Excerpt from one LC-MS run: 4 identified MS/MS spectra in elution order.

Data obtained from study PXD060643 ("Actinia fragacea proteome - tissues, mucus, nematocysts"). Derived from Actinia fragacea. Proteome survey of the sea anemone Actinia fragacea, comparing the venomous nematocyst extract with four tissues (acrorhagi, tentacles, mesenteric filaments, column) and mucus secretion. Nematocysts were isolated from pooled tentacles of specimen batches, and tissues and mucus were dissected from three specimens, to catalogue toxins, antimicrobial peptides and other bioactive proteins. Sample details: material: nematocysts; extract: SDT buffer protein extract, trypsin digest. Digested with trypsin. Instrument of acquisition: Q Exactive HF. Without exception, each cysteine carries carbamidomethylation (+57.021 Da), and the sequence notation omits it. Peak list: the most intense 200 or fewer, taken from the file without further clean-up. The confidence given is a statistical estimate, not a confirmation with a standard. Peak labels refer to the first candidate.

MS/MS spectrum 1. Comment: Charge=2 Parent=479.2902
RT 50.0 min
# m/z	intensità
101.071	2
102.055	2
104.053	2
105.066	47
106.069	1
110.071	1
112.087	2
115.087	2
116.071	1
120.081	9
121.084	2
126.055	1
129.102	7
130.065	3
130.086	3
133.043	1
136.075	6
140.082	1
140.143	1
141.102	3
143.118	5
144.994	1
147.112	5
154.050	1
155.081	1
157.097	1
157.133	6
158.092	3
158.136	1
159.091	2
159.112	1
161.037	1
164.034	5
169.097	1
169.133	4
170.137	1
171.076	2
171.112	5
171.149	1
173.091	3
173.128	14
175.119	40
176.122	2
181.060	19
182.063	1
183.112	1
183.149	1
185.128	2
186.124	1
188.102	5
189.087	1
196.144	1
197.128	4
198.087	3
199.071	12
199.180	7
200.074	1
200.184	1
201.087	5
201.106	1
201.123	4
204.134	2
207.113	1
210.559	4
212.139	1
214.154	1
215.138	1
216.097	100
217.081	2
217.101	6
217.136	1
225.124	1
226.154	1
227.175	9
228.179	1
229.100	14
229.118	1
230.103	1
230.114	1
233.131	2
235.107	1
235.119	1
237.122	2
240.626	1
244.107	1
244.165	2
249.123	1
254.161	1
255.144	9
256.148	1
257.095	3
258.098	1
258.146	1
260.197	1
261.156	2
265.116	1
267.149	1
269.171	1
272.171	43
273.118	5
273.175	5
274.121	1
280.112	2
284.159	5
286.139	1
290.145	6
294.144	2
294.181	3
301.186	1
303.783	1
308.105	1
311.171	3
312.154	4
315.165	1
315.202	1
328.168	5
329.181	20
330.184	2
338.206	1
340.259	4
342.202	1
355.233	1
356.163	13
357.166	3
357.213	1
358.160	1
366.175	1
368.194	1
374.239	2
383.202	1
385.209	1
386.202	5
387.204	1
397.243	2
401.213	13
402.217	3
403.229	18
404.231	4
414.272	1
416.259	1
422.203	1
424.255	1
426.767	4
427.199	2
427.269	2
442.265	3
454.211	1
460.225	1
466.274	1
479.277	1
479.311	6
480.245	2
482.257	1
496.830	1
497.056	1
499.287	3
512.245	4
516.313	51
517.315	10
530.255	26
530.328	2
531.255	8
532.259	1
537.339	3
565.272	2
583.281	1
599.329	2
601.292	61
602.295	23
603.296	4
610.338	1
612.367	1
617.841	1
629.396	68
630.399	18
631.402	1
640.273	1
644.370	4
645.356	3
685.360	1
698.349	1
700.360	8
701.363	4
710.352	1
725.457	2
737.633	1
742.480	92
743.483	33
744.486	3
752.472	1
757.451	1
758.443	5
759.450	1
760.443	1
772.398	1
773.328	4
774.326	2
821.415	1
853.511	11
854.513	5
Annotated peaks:
175.12 → y(1)
290.15 → y(2)
403.23 → y(3)
516.31 → y(4)
629.40 → y(5)
315.20 → y(5)^2
742.48 → y(6)
216.10 → b(2)
329.18 → b(3)
442.27 → b(4)
158.09 → y(1)-NH3
273.12 → y(2)-NH3
386.20 → y(3)-NH3
499.29 → y(4)-NH3
612.37 → y(5)-NH3
725.46 → y(6)-NH3
853.51 → y(7)-NH3
426.77 → y(7)-H2O^2
198.09 → b(2)-H2O
199.07 → b(2)-NH3
311.17 → b(3)-H2O
312.15 → b(3)-NH3
424.26 → b(4)-H2O
537.34 → b(5)-H2O
188.10 → a(2)
301.19 → a(3)
414.27 → a(4)
199.18 → LL-CO internal
201.12 → LD-CO internal
227.18 → LL internal
229.12 → LD internal
340.26 → LLL internal
342.20 → LLD internal
355.23 → QLL internal
101.07 → immonium Q
112.09 → immonium R-NH3
176.12 → y(1) iso1
200.07 → b(2)-NH3 iso1
200.18 → LL-CO internal iso1
217.10 → b(2) iso1
228.18 → LL internal iso1
274.12 → y(2)-NH3 iso1
330.18 → b(3) iso1
387.20 → y(3)-NH3 iso1
404.23 → y(3) iso1
427.27 → y(7)-H2O^2 iso1
517.32 → y(4) iso1
630.40 → y(5) iso1
631.40 → y(5) iso2
743.48 → y(6) iso1
744.49 → y(6) iso2
854.51 → y(7)-NH3 iso1
Proposed sequence: SQLLLLDR (confident)
PTMs: none
Elemental formula: C42H76N12O13

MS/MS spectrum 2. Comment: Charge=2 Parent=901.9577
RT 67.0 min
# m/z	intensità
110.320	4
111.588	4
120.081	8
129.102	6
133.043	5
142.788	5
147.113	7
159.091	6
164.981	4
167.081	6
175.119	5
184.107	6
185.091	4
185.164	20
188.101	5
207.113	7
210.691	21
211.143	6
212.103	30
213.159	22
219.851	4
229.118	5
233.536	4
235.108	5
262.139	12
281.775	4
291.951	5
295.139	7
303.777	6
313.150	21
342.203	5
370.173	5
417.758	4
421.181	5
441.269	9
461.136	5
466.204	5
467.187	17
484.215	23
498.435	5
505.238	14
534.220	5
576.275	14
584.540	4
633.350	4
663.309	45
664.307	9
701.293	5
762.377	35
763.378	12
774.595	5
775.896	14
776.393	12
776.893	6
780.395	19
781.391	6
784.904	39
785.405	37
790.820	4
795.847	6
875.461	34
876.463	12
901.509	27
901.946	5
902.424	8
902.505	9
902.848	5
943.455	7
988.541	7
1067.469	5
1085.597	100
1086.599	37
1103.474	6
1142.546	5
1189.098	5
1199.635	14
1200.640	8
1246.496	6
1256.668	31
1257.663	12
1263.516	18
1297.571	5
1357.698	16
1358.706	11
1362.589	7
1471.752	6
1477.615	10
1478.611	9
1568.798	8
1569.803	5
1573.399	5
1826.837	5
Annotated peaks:
147.11 → y(1)
262.14 → y(2)
505.24 → y(4)
576.28 → y(5)
663.31 → y(6)
762.38 → y(7)
875.46 → y(8)
988.54 → y(9)
1085.60 → y(10)
1199.64 → y(11)
1256.67 → y(12)
1357.70 → y(13)
1471.75 → y(14)
1568.80 → y(15)
784.90 → y(15)^2
235.11 → b(2)
129.10 → y(1)-H2O
775.90 → y(15)-H2O^2
701.29 → b(7)-NH3
207.11 → a(2)
167.08 → SP-H2O internal
184.11 → PN-CO internal
185.09 → SP internal
185.16 → IV-CO internal
211.14 → PI internal
212.10 → PN internal
213.16 → IV internal
295.14 → PNT-H2O internal
313.15 → PNT internal
370.17 → PNTG internal
484.22 → PNTGN internal
120.08 → immonium F
159.09 → immonium W
664.31 → y(6) iso1
763.38 → y(7) iso1
776.39 → y(15)-H2O^2 iso1
776.89 → y(15)-H2O^2 iso2
785.41 → y(15)^2 iso1
876.46 → y(8) iso1
1086.60 → y(10) iso1
1200.64 → y(11) iso1
1257.66 → y(12) iso1
1358.71 → y(13) iso1
1569.80 → y(15) iso1
Proposed sequence: FSPNTGNPIIVSAGWDK (confident)
PTMs: none
Elemental formula: C82H123N21O25
Source protein: Small ribosomal subunit protein RACK1 (LOC116294139, A0A6P8HXZ7)

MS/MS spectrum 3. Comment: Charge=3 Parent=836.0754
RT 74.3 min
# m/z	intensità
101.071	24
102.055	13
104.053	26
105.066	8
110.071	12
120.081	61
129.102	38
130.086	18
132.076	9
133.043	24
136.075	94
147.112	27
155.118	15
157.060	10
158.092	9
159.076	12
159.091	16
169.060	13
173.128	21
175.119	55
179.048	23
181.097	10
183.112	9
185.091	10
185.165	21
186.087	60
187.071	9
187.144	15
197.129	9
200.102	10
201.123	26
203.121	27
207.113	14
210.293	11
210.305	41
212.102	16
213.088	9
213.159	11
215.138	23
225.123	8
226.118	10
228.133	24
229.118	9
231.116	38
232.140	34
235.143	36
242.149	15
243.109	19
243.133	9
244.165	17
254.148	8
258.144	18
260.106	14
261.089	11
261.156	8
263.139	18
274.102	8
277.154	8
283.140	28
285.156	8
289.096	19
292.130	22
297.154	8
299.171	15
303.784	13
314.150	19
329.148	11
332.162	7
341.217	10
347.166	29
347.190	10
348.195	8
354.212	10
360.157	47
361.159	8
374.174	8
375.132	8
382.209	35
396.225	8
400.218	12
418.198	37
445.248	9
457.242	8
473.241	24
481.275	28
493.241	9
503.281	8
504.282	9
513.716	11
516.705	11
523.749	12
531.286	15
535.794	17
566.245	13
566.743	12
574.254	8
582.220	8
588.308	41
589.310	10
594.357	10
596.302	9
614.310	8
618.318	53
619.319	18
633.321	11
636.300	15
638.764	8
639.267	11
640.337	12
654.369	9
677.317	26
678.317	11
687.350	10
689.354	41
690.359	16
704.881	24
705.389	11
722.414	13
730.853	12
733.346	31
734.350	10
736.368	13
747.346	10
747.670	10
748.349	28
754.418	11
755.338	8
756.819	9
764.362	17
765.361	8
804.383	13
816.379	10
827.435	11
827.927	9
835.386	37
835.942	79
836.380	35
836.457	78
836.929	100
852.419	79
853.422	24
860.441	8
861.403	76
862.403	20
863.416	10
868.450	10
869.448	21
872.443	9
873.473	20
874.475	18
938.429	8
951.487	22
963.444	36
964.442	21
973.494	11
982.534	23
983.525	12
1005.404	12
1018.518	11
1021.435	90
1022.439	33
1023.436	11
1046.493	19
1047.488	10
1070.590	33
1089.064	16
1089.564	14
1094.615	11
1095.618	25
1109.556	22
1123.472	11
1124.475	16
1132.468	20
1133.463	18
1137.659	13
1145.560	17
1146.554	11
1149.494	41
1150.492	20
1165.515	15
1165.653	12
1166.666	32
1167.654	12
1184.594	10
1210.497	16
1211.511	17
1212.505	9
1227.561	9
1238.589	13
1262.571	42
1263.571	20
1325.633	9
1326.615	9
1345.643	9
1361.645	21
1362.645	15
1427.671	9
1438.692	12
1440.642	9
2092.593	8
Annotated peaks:
175.12 → y(1)
347.17 → y(3)
418.20 → y(4)
531.29 → y(5)
618.32 → y(6)
733.35 → y(7)
804.38 → y(8)
1021.44 → y(10)
1149.49 → y(11)
1262.57 → y(12)
1361.65 → y(13)
730.85 → y(14)^2
231.12 → b(2)
360.16 → b(3)
473.24 → b(4)
636.30 → b(5)
764.36 → b(6)
1046.49 → b(9)
1145.56 → b(10)
158.09 → y(1)-NH3
1132.47 → y(11)-NH3
566.25 → y(11)-H2O^2
203.12 → a(2)
332.16 → a(3)
445.25 → a(4)
736.37 → a(6)
242.15 → LAG internal
274.10 → ADS internal
283.14 → PNA internal
285.16 → NAV internal
289.10 → CGA internal
341.22 → VLQ internal
374.17 → MEI internal
382.21 → PNAV internal
481.28 → PNAVV internal
594.36 → PNAVVL internal
101.07 → immonium Q
102.06 → immonium E
104.05 → immonium M
133.04 → immonium C(cam)
136.08 → immonium Y
361.16 → b(3) iso1
566.74 → y(11)-H2O^2 iso1
619.32 → y(6) iso1
734.35 → y(7) iso1
765.36 → b(6) iso1
1022.44 → y(10) iso1
1023.44 → y(10) iso2
1047.49 → b(9) iso1
1133.46 → y(11)-NH3 iso1
1146.55 → b(10) iso1
1150.49 → y(11) iso1
1263.57 → y(12) iso1
1362.65 → y(13) iso1
Proposed sequence: VMEIYQPNAVVLQCGADSLAGDR (confident)
PTMs: only the fixed ones
Elemental formula: C106H172N30O36S2
Source protein: histone deacetylase (LOC116288839, A0A6P8HG31)

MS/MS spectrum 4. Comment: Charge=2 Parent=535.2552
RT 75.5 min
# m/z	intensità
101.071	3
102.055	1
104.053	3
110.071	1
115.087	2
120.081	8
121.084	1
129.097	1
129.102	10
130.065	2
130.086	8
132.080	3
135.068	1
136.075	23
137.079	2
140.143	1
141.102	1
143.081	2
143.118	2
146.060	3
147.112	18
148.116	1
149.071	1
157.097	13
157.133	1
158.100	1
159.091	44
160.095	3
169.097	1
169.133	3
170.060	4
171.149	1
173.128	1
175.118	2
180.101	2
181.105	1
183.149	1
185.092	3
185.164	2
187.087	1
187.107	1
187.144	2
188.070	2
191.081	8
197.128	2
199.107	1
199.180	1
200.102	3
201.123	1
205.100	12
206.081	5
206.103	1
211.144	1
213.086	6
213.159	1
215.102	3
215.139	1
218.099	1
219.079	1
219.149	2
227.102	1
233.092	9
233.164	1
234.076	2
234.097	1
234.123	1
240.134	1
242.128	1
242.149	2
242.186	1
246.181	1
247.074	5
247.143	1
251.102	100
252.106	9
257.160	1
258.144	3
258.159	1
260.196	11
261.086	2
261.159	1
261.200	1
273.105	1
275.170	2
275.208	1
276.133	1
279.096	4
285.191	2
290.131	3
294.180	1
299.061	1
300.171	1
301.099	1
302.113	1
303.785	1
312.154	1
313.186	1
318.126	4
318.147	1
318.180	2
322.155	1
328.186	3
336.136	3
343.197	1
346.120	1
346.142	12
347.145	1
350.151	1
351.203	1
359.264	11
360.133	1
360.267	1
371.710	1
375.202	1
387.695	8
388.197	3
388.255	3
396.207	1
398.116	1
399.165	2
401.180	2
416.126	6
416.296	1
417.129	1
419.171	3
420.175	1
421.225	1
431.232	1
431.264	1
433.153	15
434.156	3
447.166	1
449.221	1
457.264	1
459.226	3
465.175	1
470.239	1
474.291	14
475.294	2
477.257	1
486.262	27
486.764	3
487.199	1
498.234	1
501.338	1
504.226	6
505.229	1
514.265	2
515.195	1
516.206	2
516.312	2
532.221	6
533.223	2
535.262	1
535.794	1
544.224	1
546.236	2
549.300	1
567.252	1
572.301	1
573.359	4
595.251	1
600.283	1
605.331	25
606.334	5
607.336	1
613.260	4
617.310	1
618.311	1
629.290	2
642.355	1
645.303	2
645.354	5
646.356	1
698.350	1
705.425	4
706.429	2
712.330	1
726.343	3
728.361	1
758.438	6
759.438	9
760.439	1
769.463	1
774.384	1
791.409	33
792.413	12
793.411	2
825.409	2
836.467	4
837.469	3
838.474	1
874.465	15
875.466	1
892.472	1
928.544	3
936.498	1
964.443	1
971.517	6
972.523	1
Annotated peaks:
147.11 → y(1)
260.20 → y(2)
359.26 → y(3)
474.29 → y(4)
605.33 → y(5)
791.41 → y(6)
396.21 → y(6)^2
279.10 → b(2)
465.18 → b(3)
129.10 → y(1)-H2O
130.09 → y(1)-NH3
242.19 → y(2)-H2O
457.26 → y(4)-NH3
774.38 → y(6)-NH3
387.70 → y(6)-NH3^2
261.09 → b(2)-H2O
447.17 → b(3)-H2O
251.10 → a(2)
185.16 → VL-CO internal
187.11 → DV-CO internal
213.16 → VL internal
215.10 → DV internal
219.08 → MD-CO internal
247.07 → MD internal
290.13 → WM-CO internal
318.13 → WM internal
322.16 → YW-CO internal
328.19 → DVL internal
346.14 → MDV internal
350.15 → YW internal
433.15 → WMD internal
459.23 → MDVL internal
532.22 → WMDV internal
104.05 → immonium M
136.08 → immonium Y
159.09 → immonium W
137.08 → immonium Y iso1
148.12 → y(1) iso1
160.10 → immonium W iso1
252.11 → a(2) iso1
261.20 → y(2) iso1
347.15 → MDV internal iso1
360.27 → y(3) iso1
388.20 → y(6)-NH3^2 iso1
434.16 → WMD internal iso1
475.29 → y(4) iso1
533.22 → WMDV internal iso1
606.33 → y(5) iso1
607.34 → y(5) iso2
792.41 → y(6) iso1
793.41 → y(6) iso2
Proposed sequence: DYWMDVLK (confident)
PTMs: none
Elemental formula: C50H72N10O14S
Source protein: phosphoenolpyruvate carboxykinase (GTP) (LOC116303070, A0A6P8IMW7)
Probable co-eluting peptide: VPDWVDLVK (2+), giving b(2) 197.13, y(2) 246.18, b(3) 312.15, b(4) 498.23, y(5) 573.36, b(6) 712.33, y(6) 759.44, b(7) 825.41, y(7) 874.47, y(8) 971.52